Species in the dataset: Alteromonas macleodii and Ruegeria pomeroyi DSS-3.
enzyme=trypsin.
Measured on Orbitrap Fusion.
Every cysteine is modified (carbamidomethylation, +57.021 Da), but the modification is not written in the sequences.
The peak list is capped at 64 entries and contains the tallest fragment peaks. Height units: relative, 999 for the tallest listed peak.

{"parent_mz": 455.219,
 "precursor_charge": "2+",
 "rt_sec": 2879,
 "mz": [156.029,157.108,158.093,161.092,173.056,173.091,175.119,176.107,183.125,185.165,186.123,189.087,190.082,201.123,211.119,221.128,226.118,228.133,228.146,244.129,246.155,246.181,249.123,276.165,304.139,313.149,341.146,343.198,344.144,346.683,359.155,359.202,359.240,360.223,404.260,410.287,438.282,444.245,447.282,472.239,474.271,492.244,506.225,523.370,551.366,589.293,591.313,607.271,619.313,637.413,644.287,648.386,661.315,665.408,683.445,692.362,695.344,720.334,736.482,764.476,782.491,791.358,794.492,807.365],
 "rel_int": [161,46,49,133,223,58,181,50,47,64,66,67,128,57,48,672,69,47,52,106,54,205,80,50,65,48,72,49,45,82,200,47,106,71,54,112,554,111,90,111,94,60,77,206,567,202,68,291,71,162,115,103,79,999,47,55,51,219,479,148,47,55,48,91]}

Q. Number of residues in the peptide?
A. 8 residues long.

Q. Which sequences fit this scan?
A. TFKDDING (prob. 95%)

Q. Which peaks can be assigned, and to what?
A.
- y2, 190.082
- y6, 661.315
- b2, 249.123
- b4, 492.244
- b5, 607.271
- b5^2, 304.139
- y2-NH3, 173.056
- y6-NH3, 644.287
- y7-NH3, 791.358
- a2, 221.128
- int DDI, 344.144
- int KDD, 359.155
- int KDDI, 472.239
- int FKDD, 506.225
Probably mixed in: RAPLLNVK (2+), giving b2 228.146, y2 246.181, y3 360.223, b4 438.282, b5 551.366, b6 665.408, y6 683.445, b7 764.476